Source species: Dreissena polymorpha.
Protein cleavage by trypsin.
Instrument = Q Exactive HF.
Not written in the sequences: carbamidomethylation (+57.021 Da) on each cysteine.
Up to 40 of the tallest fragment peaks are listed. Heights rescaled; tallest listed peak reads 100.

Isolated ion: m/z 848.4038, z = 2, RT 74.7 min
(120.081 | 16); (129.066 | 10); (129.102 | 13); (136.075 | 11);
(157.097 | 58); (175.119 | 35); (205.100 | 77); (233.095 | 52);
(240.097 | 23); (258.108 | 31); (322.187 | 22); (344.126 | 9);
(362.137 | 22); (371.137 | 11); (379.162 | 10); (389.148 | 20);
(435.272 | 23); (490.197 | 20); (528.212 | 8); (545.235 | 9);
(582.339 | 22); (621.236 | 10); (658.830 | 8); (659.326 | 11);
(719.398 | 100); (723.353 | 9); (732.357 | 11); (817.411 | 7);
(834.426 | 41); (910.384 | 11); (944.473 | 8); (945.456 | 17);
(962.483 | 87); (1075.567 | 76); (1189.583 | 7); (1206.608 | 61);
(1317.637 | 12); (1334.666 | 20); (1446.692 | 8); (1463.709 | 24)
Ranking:
* TMEQMIQDHFLFR [almost certain, 99%]
Modified residues: none
Formula: C75H114N20O21S2
Monoisotopic mass: 1694.7909 Da
Explained intensity: 87%
Backbone bonds with an ion: 11 of 12
Protein match: Arginine kinase (DPMN_045310, A0A9D4I1A3)
Observed mass: 1694.793 Da
Interpreted peaks:
m/z 719.398: y5
m/z 962.483: y7
m/z 205.100: a2
m/z 1075.567: y8
m/z 1206.608: y9
m/z 233.095: b2
m/z 834.426: y6
m/z 175.119: y1
m/z 258.108: internal EQ
m/z 1463.709: y11
m/z 240.097: internal EQ-H2O
m/z 435.272: y3
m/z 362.137: b3
m/z 582.339: y4
m/z 322.187: y2
m/z 389.148: internal MEQ
m/z 1334.666: y10
m/z 490.197: b4
m/z 945.456: y7-NH3
m/z 120.081: immonium F
m/z 1317.637: y10-NH3
m/z 371.137: internal MEQ-H2O
m/z 659.326: y10-NH3^2+
m/z 732.357: y11^2+
m/z 621.236: b5
m/z 723.353: y11-H2O^2+
m/z 344.126: b3-H2O
m/z 1446.692: y11-NH3
m/z 658.830: y10-H2O^2+
m/z 944.473: y7-H2O
m/z 1189.583: y9-NH3